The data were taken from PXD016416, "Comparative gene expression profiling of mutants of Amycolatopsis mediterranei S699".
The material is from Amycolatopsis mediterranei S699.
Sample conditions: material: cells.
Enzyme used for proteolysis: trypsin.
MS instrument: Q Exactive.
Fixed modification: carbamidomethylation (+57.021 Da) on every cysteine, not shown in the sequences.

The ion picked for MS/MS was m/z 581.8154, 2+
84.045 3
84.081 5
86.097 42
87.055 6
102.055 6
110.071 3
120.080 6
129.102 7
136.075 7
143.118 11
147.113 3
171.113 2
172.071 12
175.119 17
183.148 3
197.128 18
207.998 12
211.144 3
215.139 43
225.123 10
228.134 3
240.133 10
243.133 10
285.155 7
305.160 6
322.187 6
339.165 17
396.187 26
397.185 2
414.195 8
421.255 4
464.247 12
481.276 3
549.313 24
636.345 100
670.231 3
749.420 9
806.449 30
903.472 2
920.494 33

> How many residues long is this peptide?
It has 11 residues.

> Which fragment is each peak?
y1+ (175.119), y2+ (322.187), y3+ (421.255), y5+ (549.313), y6+ (636.345), y8+ (806.449), y9+ (920.494), b2+ (243.133), b4+ (414.195), y2-NH3+ (305.160), y9-NH3+ (903.472), b2-H2O+ (225.123), b3-H2O+ (339.165), b4-H2O+ (396.187), a1+ (102.055), a2+ (215.139), GI-CO internal (143.118), GI internal (171.113), NG internal (172.071), LN internal (228.134), LNG internal (285.155), Imm-E-H2O (84.045), Imm-L/I (86.097), Imm-N (87.055), Imm-F (120.080)

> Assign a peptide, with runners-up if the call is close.
  ELNGISGAVFR	0.99

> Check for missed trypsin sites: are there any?
Count: 0.

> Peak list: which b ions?
b2 and b4.

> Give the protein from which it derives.
2,3,4,5-tetrahydropyridine-2,6-dicarboxylate N-succinyltransferase (dapD, A0A9R0NS25), residues 289 to 299.